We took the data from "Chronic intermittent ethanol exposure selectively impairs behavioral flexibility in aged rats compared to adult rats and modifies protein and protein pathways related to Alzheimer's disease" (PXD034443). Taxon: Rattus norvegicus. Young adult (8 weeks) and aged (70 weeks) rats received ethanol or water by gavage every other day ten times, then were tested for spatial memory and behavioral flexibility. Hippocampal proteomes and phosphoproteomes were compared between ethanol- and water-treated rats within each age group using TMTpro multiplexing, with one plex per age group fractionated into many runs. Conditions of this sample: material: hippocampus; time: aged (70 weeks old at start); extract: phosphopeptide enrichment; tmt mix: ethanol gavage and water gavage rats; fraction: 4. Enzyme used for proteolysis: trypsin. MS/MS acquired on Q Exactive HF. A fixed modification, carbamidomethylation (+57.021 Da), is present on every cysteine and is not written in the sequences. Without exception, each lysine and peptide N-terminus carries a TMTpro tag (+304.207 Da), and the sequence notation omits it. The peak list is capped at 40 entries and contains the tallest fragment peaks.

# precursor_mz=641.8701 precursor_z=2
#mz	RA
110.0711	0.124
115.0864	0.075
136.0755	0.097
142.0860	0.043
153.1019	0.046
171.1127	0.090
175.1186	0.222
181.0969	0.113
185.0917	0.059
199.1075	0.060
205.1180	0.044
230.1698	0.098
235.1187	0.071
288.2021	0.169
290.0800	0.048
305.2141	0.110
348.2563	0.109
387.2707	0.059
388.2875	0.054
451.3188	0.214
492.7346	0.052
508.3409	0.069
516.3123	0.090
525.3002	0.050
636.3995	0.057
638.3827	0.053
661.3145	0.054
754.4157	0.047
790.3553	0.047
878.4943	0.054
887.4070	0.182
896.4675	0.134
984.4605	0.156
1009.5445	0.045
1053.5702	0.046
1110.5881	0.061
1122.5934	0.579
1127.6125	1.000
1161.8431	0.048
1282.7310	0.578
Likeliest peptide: GYLEELVR
ID confidence: high
Chemical formula: C52[13C]7H96N12[15N]2O17; Monoisotopic mass: 1281.7253 Da; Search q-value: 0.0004; Neutral mass: 1281.726 Da
Peaks accounted for:
mz,ion
175.1186,y1
387.2707,y3
516.3123,y4
525.3002,b2
638.3827,b3
896.4675,b5
1009.5445,b6
1282.7310,p
136.0755,imm Y
305.2141,whole tag